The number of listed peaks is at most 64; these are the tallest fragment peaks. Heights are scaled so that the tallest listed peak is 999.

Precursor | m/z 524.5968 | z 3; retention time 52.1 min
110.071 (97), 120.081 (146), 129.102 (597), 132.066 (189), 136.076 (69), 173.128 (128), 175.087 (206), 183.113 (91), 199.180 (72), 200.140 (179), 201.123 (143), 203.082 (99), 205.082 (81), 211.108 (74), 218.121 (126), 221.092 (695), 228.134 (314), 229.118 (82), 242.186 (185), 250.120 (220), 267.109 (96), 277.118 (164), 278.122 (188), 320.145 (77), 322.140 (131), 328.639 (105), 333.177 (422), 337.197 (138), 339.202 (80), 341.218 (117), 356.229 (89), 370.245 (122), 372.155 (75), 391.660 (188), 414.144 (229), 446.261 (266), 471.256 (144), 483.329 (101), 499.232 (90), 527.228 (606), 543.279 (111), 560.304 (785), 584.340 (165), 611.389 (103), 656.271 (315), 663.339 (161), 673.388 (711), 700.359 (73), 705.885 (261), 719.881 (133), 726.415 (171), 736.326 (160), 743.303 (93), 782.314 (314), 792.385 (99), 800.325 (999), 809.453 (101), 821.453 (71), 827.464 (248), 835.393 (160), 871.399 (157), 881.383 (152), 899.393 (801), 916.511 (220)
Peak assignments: 205.082 (y2+), 333.177 (y3+), 446.261 (y4+), 560.304 (y5+), 673.388 (y6+), 337.197 (y6++), 916.511 (y9+), 267.109 (b2+), 414.144 (b3+), 527.228 (b4+), 656.271 (b5+), 328.639 (b5++), 743.303 (b6+), 372.155 (b6++), 800.325 (b7+), 899.393 (b8+), 543.279 (y5-NH3+), 736.326 (b7-CH4SO+), 782.314 (b7-H2O+), 391.660 (b7-H2O++), 835.393 (b8-CH4SO+), 881.383 (b8-H2O+), 499.232 (a4+), 871.399 (a8+), 200.140 (internal-IN-CO), 228.134 (internal-IN), 242.186 (internal-LK), 341.218 (internal-INL), 356.229 (internal-NLK), 471.256 (internal-NLKD), 110.071 (Imm-H)
Best match: HEM[Oxidation]IESGVINLKDA
Confidence: near certain, 99%
Molecular formula: C66H110N18O24S
Calculated mass: 1570.7661 Da
Error: +1.6 ppm
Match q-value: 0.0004
Organism: Homo sapiens
Measured neutral mass: 1570.769 Da
Residues the ladder does not order: H1-E2, D13-A14

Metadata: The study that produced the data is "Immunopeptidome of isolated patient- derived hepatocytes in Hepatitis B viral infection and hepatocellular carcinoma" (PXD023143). Source organism: Homo sapiens. Conditions of this sample: extract: HLA-I bound peptides (immunoprecipitation). The peptides were not produced by a protease digestion step. Recorded with HCD fragmentation (instrument: Orbitrap Fusion Lumos).